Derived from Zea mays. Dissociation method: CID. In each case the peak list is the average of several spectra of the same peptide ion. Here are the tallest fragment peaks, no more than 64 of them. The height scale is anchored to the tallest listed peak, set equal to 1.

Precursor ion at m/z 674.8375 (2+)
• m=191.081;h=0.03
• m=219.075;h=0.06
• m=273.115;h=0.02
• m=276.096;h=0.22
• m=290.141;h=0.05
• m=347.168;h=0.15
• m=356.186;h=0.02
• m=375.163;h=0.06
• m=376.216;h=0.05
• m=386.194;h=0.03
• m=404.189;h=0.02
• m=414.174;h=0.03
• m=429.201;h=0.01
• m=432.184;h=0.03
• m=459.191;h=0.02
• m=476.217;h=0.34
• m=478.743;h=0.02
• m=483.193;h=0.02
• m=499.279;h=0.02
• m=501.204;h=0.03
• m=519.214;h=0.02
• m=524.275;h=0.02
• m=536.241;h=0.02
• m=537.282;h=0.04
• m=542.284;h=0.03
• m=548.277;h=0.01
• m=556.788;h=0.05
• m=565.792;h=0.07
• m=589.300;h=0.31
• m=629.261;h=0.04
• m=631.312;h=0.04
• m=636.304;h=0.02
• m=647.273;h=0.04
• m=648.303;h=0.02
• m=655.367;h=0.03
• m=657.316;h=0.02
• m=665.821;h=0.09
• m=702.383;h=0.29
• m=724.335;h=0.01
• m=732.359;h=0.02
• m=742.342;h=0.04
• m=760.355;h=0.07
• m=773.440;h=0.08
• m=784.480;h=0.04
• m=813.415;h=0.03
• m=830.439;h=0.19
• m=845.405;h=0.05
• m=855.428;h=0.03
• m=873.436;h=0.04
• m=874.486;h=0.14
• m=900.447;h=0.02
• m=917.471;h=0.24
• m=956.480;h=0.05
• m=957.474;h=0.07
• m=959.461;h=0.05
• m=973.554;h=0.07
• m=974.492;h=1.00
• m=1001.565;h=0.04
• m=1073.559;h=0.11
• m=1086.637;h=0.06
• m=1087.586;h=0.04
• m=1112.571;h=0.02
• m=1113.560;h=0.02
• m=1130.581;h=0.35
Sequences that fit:
#1 SMGVGSQLIWDR - 0.99
Modified residues: none | Backbone bonds with an ion: 10 of 11 | Order not shown by the fragments: D11-R12
Fragment matches: 290.141 is y2; 476.217 is y3; 589.300 is y4; 702.383 is y5; 830.439 is y6; 917.471 is y7; 974.492 is y8; 1073.559 is y9; 537.282 is y9 2+; 1130.581 is y10; 565.792 is y10 2+; 631.312 is y11 2+; 219.075 is b2; 276.096 is b3; 375.163 is b4; 432.184 is b5; 519.214 is b6; 647.273 is b7; 760.355 is b8; 873.436 is b9; 273.115 is y2-NH3; 459.191 is y3-NH3; 813.415 is y6-NH3; 900.447 is y7-NH3; 956.480 is y8-H2O; 478.743 is y8-H2O 2+; 1112.571 is y10-H2O; 1113.560 is y10-NH3; 556.788 is y10-H2O 2+; 414.174 is b5-H2O; 501.204 is b6-H2O; 629.261 is b7-H2O; 742.342 is b8-H2O; 855.428 is b9-H2O; 191.081 is a2; 347.168 is a4; 404.189 is a5; 732.359 is a8; 665.821 is p-H2O 2+; 386.194 is internal-GSQL